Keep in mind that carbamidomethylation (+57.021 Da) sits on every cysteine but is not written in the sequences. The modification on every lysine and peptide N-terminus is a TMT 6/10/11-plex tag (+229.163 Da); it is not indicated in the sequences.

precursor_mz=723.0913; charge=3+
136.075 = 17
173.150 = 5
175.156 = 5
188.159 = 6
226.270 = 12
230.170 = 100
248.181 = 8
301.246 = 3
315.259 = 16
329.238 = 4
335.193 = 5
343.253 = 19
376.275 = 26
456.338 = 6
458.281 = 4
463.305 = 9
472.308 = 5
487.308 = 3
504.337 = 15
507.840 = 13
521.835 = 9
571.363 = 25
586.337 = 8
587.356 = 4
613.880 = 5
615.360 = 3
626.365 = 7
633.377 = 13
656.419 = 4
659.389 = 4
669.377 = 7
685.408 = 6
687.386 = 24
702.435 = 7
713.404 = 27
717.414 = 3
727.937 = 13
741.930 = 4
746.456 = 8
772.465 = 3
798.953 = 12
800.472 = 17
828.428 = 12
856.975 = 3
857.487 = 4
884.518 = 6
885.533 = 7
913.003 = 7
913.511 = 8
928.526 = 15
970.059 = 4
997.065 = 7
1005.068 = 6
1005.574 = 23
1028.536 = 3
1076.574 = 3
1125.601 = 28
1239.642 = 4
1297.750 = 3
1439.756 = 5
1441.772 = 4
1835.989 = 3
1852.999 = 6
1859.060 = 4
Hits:
#1 IIDNKPSIDSYSK, probability 99%
Modifications: only the fixed ones | Formula: C89[13C]12H166N19[15N]3O29 | Monoisotopic mass: 2166.2505 Da | Mass error: +0.7 ppm | Intensity explained: 55% | Bonds covered: 12 of 12 | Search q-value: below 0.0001 | Source protein: ATP-dependent translocase ABCB1 (ABCB1, P08183) | Protein's organism: Homo sapiens | Order not fixed by the main ion series: none
Fragment matches: [(376.28, "y1"), (463.31, "y2"), (626.37, "y3"), (713.40, "y4"), (828.43, "y5"), (1028.54, "y7"), (1125.60, "y8"), (741.93, "y9++"), (798.95, "y10++"), (913.00, "y12++"), (343.25, "b1"), (456.34, "b2"), (571.36, "b3"), (685.41, "b4"), (521.84, "b5++"), (613.88, "b7++"), (727.94, "b9++"), (315.26, "a1"), (717.41, "precursor-NH3+++"), (136.08, "Imm-Y"), (230.17, "intact tag"), (913.51, "y12++ isotope")]

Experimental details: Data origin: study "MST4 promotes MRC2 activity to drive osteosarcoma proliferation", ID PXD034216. The sample was sourced from Homo sapiens. Recorded for this sample: strain: SaOS-2; material: osteosarcoma cells; tmt mix: MST4 overexpression and empty vector control, three replicates each. For digestion, trypsin was used. Run on Orbitrap Fusion, fragmented with HCD.